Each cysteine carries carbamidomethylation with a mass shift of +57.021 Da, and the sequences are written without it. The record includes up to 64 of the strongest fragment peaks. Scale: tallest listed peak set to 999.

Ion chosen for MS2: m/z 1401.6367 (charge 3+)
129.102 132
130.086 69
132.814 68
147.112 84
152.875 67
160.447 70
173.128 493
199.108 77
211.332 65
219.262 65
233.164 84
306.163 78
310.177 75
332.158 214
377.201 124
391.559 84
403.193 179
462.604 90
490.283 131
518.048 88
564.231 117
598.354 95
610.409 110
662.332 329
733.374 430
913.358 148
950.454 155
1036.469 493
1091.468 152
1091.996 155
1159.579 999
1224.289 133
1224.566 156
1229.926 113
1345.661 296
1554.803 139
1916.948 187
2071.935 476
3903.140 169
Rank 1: FIGGTNFAYWNGANSPYAAQPTSYDYDAPLSEAGDLTEK with an M+1 precursor, low, 55%
Annotated peaks: 129.102: y1-H2O, 130.086: y1-NH3, 147.112: y1, 199.108: internal PT, 233.164: a2, 332.158: internal PYA, 377.201: y3, 403.193: internal PYAA, 490.283: y4, 564.231: internal PTSYD, 662.332: y6, 733.374: y7, 1036.469: y19^2, 1091.996: y20-NH3^2, 1159.579: y11, 1345.661: y13, 2071.935: y19

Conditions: The sample derives from Homo sapiens. Spectra were acquired by HCD fragmentation.